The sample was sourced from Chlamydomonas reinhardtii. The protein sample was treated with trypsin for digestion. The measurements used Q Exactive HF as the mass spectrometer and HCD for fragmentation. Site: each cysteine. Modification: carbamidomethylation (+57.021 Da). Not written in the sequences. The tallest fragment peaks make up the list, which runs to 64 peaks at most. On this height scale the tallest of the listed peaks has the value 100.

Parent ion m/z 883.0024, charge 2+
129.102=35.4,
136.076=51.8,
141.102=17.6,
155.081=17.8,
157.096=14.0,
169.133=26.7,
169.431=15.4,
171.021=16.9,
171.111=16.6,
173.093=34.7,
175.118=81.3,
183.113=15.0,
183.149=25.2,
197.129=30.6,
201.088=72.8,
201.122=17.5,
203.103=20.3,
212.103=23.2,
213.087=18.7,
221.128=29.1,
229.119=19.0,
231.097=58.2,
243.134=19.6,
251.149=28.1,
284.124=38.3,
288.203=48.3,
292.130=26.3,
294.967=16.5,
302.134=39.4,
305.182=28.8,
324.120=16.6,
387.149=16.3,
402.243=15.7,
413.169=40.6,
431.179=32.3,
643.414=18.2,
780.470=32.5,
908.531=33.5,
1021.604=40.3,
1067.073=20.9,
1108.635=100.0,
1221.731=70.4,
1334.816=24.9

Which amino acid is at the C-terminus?
Arginine, i.e. R.

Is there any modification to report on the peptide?
No modifications to list.

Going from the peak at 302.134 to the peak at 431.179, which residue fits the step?
The gap comes to 129.045. The residue that fits is glutamate (E), residue mass 129.043.

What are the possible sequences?
1. AETEILSLQHLLELR, near certain, 99%

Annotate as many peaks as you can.
173.093 (a2); 175.118 (y1); 183.113 (LS-H2O internal); 201.088 (b2); 201.122 (LS internal); 203.103 (ET-CO internal); 213.087 (ET-H2O internal); 231.097 (ET internal); 243.134 (EI internal); 251.149 (HL internal); 284.124 (b3-H2O); 288.203 (y2); 302.134 (b3); 413.169 (b4-H2O); 431.179 (b4); 643.414 (y5); 780.470 (y6); 908.531 (y7); 1021.604 (y8); 1108.635 (y9); 1221.731 (y10); 1334.816 (y11)

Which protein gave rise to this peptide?
Dynein regulatory complex protein 12 (CHLRE_03g156300v5, A0A2K3DW17), residues 23 to 37.

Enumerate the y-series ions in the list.
y1, y2, y5, y6, y7, y8, y9, y10 and y11.

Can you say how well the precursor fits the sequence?
theoretical_mz=882.9964; error=+6.9 ppm.